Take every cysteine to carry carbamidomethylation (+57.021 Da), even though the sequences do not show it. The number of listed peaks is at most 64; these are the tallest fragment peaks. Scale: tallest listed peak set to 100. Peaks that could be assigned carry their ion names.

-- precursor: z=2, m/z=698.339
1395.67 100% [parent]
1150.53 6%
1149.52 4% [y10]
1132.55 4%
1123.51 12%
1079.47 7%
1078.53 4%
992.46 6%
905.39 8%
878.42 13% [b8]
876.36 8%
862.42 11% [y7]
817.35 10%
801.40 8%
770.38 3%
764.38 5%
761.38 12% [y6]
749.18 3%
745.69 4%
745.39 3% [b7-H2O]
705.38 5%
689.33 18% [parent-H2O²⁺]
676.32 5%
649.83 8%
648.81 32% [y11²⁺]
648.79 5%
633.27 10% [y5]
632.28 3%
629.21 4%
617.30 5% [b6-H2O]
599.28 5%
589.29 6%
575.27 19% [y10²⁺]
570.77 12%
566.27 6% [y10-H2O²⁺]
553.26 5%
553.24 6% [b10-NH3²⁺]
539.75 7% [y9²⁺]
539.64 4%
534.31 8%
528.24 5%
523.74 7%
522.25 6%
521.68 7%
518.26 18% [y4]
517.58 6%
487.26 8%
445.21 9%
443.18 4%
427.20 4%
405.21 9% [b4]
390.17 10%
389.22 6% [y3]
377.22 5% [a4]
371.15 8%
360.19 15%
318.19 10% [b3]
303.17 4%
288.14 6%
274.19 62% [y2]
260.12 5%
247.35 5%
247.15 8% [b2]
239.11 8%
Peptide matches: {"VFASETKDEDVR": "near certain, 99%"}
PTMs: none; Chemical formula: C59H94N16O23; Share of listed intensity explained: 57%; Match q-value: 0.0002; Order taken from the database: V11-R12

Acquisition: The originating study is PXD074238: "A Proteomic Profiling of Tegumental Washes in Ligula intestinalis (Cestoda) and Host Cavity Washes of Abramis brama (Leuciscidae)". Conditions of this sample: extract: PBS wash with protease inhibitors. The protease used was trypsin. Tandem mass spectra were obtained on timsTOF Pro.